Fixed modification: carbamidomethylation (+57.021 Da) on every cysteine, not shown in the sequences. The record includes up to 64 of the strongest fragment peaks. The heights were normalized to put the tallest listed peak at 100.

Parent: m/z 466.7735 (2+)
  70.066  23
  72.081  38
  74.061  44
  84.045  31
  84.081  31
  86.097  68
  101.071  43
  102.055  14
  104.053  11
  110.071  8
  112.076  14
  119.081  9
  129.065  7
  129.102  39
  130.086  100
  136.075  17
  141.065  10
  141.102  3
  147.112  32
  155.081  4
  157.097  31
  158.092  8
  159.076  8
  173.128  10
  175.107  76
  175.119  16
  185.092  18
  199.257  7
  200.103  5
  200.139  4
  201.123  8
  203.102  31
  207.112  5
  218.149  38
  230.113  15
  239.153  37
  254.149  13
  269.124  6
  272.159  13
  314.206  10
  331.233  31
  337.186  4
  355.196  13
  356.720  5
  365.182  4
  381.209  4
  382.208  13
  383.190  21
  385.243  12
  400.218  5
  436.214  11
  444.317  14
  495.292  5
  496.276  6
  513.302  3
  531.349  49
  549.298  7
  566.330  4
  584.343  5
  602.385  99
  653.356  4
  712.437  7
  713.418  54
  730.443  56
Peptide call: TTQASLLAK [0.99]
Modifications: none; Molecular formula: C40H73N11O14; Error: -1.5 ppm; Intensity explained: 72%; Bonds covered: 7 of 8; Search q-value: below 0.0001; Organism: Schistosoma mansoni; Observed mass: 931.532 Da; Stretches of unproven order: none
Peak assignments:
| m/z | ion |
|---|---|
| 147.112 | y1 |
| 218.149 | y2 |
| 331.233 | y3 |
| 444.317 | y4 |
| 531.349 | y5 |
| 602.385 | y6 |
| 730.443 | y7 |
| 203.102 | b2 |
| 129.102 | y1-H2O |
| 130.086 | y1-NH3 |
| 200.139 | y2-H2O |
| 201.123 | y2-NH3 |
| 314.206 | y3-NH3 |
| 712.437 | y7-H2O |
| 713.418 | y7-NH3 |
| 356.720 | y7-H2O++ |
| 185.092 | b2-H2O |
| 74.061 | a1 |
| 175.107 | a2 |
| 141.065 | int. AS-H2O |
| 159.076 | int. AS |
| 200.103 | int. QA |
| 230.113 | int. TQ |
| 254.149 | int. ASL-H2O |
| 272.159 | int. ASL |
| 385.243 | int. ASLL |
| 400.218 | int. QASL |
| 84.045 | Q-NH3 immonium |
| 84.081 | K-NH3 immonium |
| 86.097 | L/I immonium |
| 101.071 | Q immonium |

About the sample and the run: The sample material stems from Schistosoma mansoni. Digested with trypsin. The instrument in this experiment was Q Exactive HF.